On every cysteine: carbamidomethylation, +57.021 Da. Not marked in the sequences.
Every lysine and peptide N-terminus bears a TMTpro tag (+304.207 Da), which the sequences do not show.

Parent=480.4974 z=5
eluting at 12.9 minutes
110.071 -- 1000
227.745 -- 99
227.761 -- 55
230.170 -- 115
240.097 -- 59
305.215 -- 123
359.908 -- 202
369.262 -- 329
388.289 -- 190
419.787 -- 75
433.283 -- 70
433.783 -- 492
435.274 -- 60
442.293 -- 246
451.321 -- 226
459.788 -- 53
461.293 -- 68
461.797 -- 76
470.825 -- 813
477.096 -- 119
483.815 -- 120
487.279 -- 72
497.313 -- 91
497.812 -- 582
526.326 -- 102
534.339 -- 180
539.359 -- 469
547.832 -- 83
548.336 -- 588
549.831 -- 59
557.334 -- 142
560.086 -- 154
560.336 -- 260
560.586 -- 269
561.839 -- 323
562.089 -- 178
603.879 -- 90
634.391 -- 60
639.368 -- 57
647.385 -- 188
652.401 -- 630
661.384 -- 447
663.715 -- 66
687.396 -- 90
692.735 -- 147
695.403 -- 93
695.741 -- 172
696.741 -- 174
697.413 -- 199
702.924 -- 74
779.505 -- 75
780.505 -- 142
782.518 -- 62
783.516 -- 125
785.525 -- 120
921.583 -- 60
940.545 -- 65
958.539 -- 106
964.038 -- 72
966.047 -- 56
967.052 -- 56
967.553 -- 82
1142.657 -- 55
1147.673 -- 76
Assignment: KEQTPEHGKK - 0.99
Calculated monoisotopic mass: 2397.4486 Da; Error: +0.8 ppm; Bonds covered: 8 of 9; Source protein: Ribosomal L1 domain-containing protein 1 (RSL1D1, O76021); Protein positions: 337-346; Organism: Homo sapiens
Fragment assignments: 110.07 imm. H; 305.22 whole tag; 359.91 y4+++; 369.26 b1++; 433.78 b2++; 435.27 y6+++; 451.32 y1; 470.83 y3++; 477.10 p-NH3^5; 497.81 b3++; 539.36 y4++; 548.34 b4++; 603.88 y5++; 652.40 y6++; 661.38 b6++; 702.92 y7++

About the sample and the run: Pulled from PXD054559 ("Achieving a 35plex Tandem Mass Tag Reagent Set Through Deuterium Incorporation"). Material from Homo sapiens was analysed. Recorded for this sample: material: cells. Protease: trypsin. Acquired with HCD fragmentation.